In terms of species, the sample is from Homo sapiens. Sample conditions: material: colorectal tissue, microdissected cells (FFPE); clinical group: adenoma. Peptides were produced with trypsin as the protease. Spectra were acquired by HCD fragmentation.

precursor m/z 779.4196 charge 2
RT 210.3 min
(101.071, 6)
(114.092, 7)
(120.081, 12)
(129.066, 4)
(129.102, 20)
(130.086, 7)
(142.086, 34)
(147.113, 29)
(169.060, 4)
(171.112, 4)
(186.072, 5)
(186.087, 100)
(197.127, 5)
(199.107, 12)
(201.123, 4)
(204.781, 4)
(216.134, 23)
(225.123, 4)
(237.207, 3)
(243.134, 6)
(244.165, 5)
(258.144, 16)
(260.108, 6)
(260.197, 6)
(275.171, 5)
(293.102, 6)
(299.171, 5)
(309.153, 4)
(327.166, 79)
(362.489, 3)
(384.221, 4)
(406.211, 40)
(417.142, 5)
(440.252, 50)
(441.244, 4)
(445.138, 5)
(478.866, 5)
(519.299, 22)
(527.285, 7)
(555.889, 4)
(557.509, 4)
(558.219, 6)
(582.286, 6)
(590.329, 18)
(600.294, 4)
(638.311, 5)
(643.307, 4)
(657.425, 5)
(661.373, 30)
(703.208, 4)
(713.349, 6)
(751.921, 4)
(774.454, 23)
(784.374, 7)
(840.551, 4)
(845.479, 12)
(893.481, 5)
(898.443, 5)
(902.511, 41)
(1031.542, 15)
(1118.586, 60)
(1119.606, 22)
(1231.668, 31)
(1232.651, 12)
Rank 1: (ac)-VGQLSEGAIAAIMQK
Est. probability: 99%
Formula: C67H116N18O22S
Calculated mass: 1556.8232 Da
Precursor mass error: +0.9 ppm
Intensity explained: 78%
Backbone bonds with an ion: 14 of 14
From protein: Replication protein A 70 kDa DNA-binding subunit (RPA1, P27694)
Species: Homo sapiens
Order taken from the database: none
Fragment assignments: [(101.071, "Imm-Q"), (114.092, "a_1+"), (129.066, "GA internal"), (129.102, "y_1-H2O+"), (130.086, "y_1-NH3+"), (142.086, "b_1+"), (147.113, "y_1+"), (171.112, "a_2+"), (186.087, "GQ internal"), (199.107, "b_2+"), (201.123, "LS internal"), (258.144, "y_2-NH3+"), (260.108, "MQ internal"), (275.171, "y_2+"), (299.171, "a_3+"), (309.153, "b_3-H2O+"), (327.166, "b_3+"), (406.211, "y_3+"), (440.252, "b_4+"), (519.299, "y_4+"), (527.285, "b_5+"), (590.329, "y_5+"), (638.311, "b_6-H2O+"), (661.373, "y_6+"), (713.349, "b_7+"), (774.454, "y_7+"), (784.374, "b_8+"), (845.479, "y_8+"), (902.511, "y_9+"), (1031.542, "y_10+"), (1118.586, "y_11+"), (1231.668, "y_12+")]